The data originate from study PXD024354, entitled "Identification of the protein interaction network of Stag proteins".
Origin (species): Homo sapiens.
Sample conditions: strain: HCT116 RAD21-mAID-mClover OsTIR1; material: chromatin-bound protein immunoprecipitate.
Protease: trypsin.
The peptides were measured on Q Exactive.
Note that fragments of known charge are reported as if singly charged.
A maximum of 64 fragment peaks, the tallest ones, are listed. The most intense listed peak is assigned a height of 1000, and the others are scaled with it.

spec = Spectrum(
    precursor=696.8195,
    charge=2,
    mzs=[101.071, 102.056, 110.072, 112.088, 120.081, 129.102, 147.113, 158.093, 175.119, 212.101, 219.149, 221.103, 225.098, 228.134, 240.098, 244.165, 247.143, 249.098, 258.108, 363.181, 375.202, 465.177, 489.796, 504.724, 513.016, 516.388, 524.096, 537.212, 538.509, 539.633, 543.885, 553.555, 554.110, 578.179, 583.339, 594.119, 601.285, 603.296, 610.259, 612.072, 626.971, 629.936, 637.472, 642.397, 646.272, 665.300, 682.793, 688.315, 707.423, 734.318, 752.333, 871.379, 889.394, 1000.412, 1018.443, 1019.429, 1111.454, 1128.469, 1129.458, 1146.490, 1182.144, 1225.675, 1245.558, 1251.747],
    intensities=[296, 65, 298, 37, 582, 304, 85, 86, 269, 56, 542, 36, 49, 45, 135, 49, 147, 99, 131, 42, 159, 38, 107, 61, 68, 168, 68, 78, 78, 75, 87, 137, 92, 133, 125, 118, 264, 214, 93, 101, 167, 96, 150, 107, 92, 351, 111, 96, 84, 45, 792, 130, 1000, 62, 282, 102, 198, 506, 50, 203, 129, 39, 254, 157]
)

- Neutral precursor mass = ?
  The neutral mass is 1391.624 Da, from (m/z − 1.00728) × 2.

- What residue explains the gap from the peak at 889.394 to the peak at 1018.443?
  For a gap of 129.049, the match is glutamate (E), with residue mass 129.043.

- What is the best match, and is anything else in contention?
  1. FVQEHSSSQGMR (0.99)

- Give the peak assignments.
  101.071 Q immonium
102.056 E immonium
110.072 H immonium
112.088 R-17 immonium
120.081 F immonium
158.093 y1-17
175.119 y1
219.149 a2
225.098 internal HS
228.134 internal VQ
240.098 internal QE-18
247.143 b2
258.108 internal QE
363.181 y3
375.202 b3
665.300 y6
688.315 p-17^2
734.318 y7-18
752.333 y7
871.379 y8-18
889.394 y8
1000.412 y9-18
1018.443 y9
1128.469 y10-18
1129.458 y10-17
1146.490 y10
1245.558 y11

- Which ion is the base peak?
  m/z 889.394 is identified as y8, representing the last 8 residues (HSSSQGMR), charge 1+.

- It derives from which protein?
  RecQ-like DNA helicase BLM (BLM, P54132), residues 1087 to 1098.

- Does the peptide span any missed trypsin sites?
  No missed cleavages.